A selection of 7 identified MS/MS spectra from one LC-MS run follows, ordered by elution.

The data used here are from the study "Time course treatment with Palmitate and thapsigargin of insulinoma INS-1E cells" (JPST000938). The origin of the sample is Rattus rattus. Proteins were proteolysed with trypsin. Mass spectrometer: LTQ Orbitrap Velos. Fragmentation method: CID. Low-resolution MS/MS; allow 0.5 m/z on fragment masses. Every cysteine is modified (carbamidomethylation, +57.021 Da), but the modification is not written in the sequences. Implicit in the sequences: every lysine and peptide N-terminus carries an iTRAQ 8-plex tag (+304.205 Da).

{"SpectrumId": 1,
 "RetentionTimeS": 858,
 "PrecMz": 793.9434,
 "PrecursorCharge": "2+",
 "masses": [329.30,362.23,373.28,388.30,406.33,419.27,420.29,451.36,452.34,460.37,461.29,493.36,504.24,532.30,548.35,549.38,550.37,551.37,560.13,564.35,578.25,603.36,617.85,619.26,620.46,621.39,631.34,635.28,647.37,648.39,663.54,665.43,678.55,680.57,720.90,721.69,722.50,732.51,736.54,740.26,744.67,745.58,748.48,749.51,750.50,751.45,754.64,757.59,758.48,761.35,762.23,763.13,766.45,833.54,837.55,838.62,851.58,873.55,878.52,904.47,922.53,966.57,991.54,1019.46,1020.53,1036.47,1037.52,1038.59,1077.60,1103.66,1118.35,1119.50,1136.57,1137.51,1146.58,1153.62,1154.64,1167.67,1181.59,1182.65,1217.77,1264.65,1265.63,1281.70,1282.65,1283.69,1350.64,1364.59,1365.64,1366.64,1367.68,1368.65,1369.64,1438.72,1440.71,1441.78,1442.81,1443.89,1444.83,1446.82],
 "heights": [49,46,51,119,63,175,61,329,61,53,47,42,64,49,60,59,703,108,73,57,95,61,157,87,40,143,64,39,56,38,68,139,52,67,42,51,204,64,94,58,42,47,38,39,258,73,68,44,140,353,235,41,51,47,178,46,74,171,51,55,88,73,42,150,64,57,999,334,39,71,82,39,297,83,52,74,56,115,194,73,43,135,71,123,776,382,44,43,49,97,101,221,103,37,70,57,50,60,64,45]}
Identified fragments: 406.33 (b(1)), 419.27 (y(5)++), 451.36 (y(1)), 452.34 (y(1) isotope), 493.36 (b(2)), 550.37 (y(2)), 551.37 (y(2) isotope), 603.36 (b(3)-H2O), 621.39 (b(3)), 665.43 (y(3)), 736.54 (y(4)), 750.50 (b(4)), 751.45 (b(4) isotope), 833.54 (b(5)-H2O), 837.55 (y(5)), 838.62 (y(5) isotope), 851.58 (b(5)), 904.47 (b(6)-H2O), 922.53 (b(6)), 966.57 (y(6)), 1019.46 (b(7)-H2O), 1037.52 (b(7)), 1038.59 (b(7) isotope), 1077.60 (y(7)-NH3), 1136.57 (b(8)), 1137.51 (b(8) isotope), 1181.59 (y(8)), 1182.65 (y(8) isotope)
Likeliest peptide: TSQETADVK, 0.99
PTMs: only the fixed ones | Calculated monoisotopic mass: 1585.8773 Da | Share of listed intensity explained: 43% | Bonds covered: 8 of 8 | Order not shown by the fragments: none

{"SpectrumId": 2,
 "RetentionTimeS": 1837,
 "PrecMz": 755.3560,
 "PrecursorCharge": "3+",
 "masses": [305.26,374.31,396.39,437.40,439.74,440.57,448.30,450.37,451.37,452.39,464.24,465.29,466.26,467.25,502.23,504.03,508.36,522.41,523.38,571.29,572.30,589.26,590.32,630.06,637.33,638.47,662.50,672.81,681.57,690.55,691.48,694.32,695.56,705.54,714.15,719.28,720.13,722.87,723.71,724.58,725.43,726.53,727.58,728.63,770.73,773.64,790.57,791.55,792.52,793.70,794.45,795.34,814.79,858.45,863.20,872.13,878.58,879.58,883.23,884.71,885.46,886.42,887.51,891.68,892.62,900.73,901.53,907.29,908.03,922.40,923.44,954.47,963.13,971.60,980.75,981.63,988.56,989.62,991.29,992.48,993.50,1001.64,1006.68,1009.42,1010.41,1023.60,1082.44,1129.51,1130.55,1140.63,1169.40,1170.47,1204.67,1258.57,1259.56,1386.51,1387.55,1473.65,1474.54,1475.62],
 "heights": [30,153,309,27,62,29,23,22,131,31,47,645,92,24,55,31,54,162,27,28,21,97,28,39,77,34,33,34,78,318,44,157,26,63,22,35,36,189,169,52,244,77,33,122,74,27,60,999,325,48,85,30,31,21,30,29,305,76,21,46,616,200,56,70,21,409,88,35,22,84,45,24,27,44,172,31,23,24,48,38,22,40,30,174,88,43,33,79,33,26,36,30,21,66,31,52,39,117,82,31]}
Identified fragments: 396.39 (y(5)++), 437.40 (a(1)), 451.37 (y(1)), 452.39 (y(1) isotope), 465.29 (b(1)), 466.26 (b(1) isotope), 522.41 (y(2)), 523.38 (y(2) isotope), 690.55 (y(10)++), 725.43 (b(3)), 726.53 (b(3) isotope), 728.63 (b(9)-H2O++), 791.55 (y(5)), 792.52 (y(5) isotope), 878.58 (y(6)), 879.58 (y(6) isotope), 885.46 (b(4)), 886.42 (b(4) isotope), 900.73 (y(13)++), 1006.68 (y(7)), 1129.51 (b(6)), 1130.55 (b(6) isotope), 1258.57 (b(7)), 1259.56 (b(7) isotope), 1473.65 (b(9)), 1474.54 (b(9) isotope)
Likeliest peptide: CPYCPM[Oxidation]EQSPGDAK, 0.99
PTMs: oxidation on M6 | Calculated monoisotopic mass: 2263.0533 Da | Share of listed intensity explained: 59% | Bonds covered: 9 of 13 | Order not shown by the fragments: P2-Y3, P5-M6, P10-D12

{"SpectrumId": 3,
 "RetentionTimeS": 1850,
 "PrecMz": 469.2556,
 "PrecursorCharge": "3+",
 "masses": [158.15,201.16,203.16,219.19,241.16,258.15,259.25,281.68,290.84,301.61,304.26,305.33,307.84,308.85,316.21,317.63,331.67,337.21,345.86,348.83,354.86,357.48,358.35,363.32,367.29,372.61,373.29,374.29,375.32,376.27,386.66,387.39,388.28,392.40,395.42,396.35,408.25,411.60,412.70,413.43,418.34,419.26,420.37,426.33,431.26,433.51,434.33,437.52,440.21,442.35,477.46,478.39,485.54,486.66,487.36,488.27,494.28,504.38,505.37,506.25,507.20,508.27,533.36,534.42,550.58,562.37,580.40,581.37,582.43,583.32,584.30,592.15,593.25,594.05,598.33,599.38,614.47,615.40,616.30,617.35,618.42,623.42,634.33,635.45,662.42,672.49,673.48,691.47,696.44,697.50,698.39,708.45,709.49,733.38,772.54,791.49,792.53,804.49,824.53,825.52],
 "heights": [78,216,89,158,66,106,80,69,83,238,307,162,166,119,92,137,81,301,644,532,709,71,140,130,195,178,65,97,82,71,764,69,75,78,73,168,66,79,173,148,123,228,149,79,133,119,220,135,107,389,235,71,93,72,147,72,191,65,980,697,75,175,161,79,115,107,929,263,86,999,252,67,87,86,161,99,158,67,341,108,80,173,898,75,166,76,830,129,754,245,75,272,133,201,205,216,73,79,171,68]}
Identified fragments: 158.15 (y(1)-NH3), 304.26 (y(2)), 317.63 (y(5)++), 367.29 (y(6)++), 386.66 (b(5)++), 392.40 (b(1)), 419.26 (y(3)), 487.36 (b(2)-H2O), 505.37 (b(2)), 506.25 (y(4)), 507.20 (y(4) isotope), 616.30 (b(9)++), 634.33 (y(5)), 635.45 (y(5) isotope), 673.48 (b(4)), 733.38 (y(6)), 772.54 (b(5)), 804.49 (y(7))
Likeliest peptide: SLPAVQSDER, 0.99
PTMs: only the fixed ones | Calculated monoisotopic mass: 1404.7516 Da | Share of listed intensity explained: 30% | Bonds covered: 9 of 9 | Order not shown by the fragments: none

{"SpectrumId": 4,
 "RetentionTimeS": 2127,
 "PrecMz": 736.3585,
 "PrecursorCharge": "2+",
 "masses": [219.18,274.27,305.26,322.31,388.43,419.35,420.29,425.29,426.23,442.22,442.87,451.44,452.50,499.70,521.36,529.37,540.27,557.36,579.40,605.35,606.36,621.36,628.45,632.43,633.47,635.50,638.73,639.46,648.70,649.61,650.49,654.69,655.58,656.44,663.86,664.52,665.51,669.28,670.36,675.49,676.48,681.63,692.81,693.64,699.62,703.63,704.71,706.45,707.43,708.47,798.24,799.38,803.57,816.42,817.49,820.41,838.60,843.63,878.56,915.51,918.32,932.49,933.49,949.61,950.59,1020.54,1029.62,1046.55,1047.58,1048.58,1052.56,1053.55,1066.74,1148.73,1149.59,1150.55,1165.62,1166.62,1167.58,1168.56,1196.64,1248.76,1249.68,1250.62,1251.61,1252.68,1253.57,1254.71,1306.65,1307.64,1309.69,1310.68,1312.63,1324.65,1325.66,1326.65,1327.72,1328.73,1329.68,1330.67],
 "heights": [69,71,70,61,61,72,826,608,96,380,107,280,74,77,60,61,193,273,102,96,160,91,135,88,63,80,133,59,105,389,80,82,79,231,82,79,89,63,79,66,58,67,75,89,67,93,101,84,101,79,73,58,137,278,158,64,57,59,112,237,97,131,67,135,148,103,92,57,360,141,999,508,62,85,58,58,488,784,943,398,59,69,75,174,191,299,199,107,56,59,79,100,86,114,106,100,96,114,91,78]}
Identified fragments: 420.29 (b(1)), 425.29 (y(3)), 426.23 (y(3) isotope), 529.37 (a(2)), 540.27 (y(4)), 557.36 (b(2)), 628.45 (a(3)), 649.61 (b(8)++), 656.44 (b(3)), 669.28 (y(5)), 803.57 (b(4)), 816.42 (y(6)), 817.49 (y(6) isotope), 915.51 (y(7)), 932.49 (b(5)), 933.49 (b(5) isotope), 1029.62 (b(6)-H2O), 1047.58 (b(6)), 1048.58 (b(6) isotope), 1052.56 (y(8)), 1053.55 (y(8) isotope)
Likeliest peptide: DHVFEDSYR, 0.99
PTMs: only the fixed ones | Calculated monoisotopic mass: 1470.7046 Da | Share of listed intensity explained: 38% | Bonds covered: 7 of 8 | Order not shown by the fragments: S7-Y8

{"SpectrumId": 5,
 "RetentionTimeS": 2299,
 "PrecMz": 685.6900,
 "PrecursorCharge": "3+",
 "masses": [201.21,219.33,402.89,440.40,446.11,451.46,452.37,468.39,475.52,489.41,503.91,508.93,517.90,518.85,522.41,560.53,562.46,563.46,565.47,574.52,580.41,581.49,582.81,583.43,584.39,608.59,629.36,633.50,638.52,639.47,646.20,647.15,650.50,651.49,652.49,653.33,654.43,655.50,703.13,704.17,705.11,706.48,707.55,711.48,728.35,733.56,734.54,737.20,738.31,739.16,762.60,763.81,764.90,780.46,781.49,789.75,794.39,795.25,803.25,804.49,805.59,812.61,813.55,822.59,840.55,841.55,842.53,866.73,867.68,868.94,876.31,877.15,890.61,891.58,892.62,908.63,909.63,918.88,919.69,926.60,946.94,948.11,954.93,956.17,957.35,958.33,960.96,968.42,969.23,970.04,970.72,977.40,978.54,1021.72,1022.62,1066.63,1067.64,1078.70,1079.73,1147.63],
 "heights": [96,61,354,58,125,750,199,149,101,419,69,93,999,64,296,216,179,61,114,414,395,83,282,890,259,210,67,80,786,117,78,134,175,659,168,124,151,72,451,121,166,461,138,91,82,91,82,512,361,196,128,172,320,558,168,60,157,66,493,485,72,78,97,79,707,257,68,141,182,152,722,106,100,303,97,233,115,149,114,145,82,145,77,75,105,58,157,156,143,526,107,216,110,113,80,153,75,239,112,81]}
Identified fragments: 440.40 (a(1)), 451.46 (y(1)), 452.37 (y(1) isotope), 468.39 (b(1)), 489.41 (b(6)++), 508.93 (b(7)-H2O++), 517.90 (b(7)++), 562.46 (y(2)-H2O), 565.47 (b(2)-H2O or b(8)-H2O++), 574.52 (b(8)++), 580.41 (y(2)), 581.49 (y(2) isotope), 583.43 (b(2)), 584.39 (b(2) isotope), 608.59 (y(8)++), 629.36 (b(9)-H2O++), 633.50 (y(3)-H2O), 638.52 (b(9)++), 651.49 (y(3)), 652.49 (y(3) isotope), 654.43 (b(3)), 655.50 (b(3) isotope), 703.13 (b(10)++), 711.48 (b(4)), 737.20 (y(11)++), 780.46 (y(4)), 781.49 (y(4) isotope), 803.25 (b(12)++), 822.59 (b(5)-H2O), 840.55 (b(5)), 841.55 (b(5) isotope), 890.61 (y(5)-H2O), 908.63 (y(5)), 909.63 (y(5) isotope), 977.40 (b(6)), 978.54 (b(6) isotope), 1021.72 (y(6)), 1022.62 (y(6) isotope), 1078.70 (y(7)), 1079.73 (y(7) isotope), 1147.63 (b(8))
Likeliest peptide: YDAGEHGLQEAEK, 0.99
PTMs: only the fixed ones | Calculated monoisotopic mass: 2054.0530 Da | Share of listed intensity explained: 55% | Bonds covered: 12 of 12 | Order not shown by the fragments: none

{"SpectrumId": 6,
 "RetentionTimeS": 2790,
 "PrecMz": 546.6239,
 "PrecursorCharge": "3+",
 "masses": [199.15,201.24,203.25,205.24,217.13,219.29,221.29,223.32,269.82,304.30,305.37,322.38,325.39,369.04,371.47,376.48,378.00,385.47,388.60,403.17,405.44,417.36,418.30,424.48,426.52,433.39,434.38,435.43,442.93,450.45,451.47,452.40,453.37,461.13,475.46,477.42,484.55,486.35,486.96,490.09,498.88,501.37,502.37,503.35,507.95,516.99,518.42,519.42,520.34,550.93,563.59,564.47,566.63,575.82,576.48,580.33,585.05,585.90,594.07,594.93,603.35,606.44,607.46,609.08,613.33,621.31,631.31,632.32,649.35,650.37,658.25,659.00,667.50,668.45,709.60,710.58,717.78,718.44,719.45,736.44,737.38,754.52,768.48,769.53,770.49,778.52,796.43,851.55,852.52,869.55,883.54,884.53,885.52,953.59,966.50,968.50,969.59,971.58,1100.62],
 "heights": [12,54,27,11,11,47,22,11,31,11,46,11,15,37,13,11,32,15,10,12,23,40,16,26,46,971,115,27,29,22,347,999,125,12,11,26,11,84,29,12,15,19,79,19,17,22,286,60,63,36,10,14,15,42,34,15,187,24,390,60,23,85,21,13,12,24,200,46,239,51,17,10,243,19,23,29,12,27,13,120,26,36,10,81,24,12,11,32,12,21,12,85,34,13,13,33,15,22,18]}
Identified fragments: 269.82 (y(2)++), 378.00 (y(4)++), 424.48 (a(1)), 433.39 (y(1)-H2O), 442.93 (b(5)++), 451.47 (y(1)), 452.40 (b(1)), 453.37 (b(1) isotope), 486.35 (b(6)++), 516.99 (y(6)++), 550.93 (b(7)++), 585.05 (y(8)-H2O++), 594.07 (y(8)++), 606.44 (b(3)), 607.46 (b(3) isotope), 667.50 (y(3)), 668.45 (y(3) isotope), 736.44 (y(4)-H2O), 737.38 (y(4)-H2O isotope), 754.52 (y(4)), 769.53 (b(4)), 770.49 (b(4) isotope), 851.55 (y(5)-H2O), 852.52 (y(5)-H2O isotope), 869.55 (y(5)), 884.53 (b(5)), 885.52 (b(5) isotope), 971.58 (b(6))
Likeliest peptide: FPGYDSESK, 0.99
PTMs: only the fixed ones | Calculated monoisotopic mass: 1636.8558 Da | Share of listed intensity explained: 63% | Bonds covered: 7 of 8 | Order not shown by the fragments: P2-G3

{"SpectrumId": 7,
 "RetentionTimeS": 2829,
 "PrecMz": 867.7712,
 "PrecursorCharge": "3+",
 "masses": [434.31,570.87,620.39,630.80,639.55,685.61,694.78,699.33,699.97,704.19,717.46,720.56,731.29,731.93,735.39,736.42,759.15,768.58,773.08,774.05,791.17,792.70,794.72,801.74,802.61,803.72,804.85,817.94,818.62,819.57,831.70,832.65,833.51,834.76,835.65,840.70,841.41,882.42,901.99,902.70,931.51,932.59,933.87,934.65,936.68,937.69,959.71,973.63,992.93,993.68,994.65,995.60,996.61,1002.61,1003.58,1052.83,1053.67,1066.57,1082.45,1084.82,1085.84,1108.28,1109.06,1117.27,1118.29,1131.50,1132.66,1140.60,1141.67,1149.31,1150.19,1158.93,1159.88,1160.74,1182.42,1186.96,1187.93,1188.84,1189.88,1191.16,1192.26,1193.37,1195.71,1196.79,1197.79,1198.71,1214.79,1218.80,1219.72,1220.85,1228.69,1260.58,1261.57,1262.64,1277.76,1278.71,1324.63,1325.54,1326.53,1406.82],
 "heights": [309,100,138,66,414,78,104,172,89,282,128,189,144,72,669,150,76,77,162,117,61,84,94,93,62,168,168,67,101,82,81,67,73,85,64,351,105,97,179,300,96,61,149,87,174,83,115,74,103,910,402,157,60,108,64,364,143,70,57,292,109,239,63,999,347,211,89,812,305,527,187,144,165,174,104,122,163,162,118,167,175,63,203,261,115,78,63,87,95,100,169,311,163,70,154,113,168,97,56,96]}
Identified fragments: 434.31 (b(1)), 570.87 (y(7)++), 620.39 (b(3)), 639.55 (y(8)++), 704.19 (y(9)++), 720.56 (y(3)), 731.29 (b(10)++), 735.39 (b(4)), 736.42 (b(4) isotope), 768.58 (y(10)++), 804.85 (b(11)++), 833.51 (b(12)++), 882.42 (b(5)), 936.68 (y(5)), 937.69 (y(5) isotope), 993.68 (y(6)), 994.65 (y(6) isotope), 1066.57 (b(7)), 1084.82 (y(16)++), 1140.60 (y(7)), 1141.67 (y(7) isotope), 1277.76 (y(8)), 1278.71 (y(8) isotope), 1324.63 (b(9)), 1325.54 (b(9) isotope), 1406.82 (y(9))
Likeliest peptide: EGEDM[Oxidation]IAEEHFGSEKIR, 0.99
PTMs: oxidation on M5 | Calculated monoisotopic mass: 2600.3002 Da | Share of listed intensity explained: 37% | Bonds covered: 11 of 16 | Order not shown by the fragments: G2-E3, I6-A7, S13-E14, K15-R17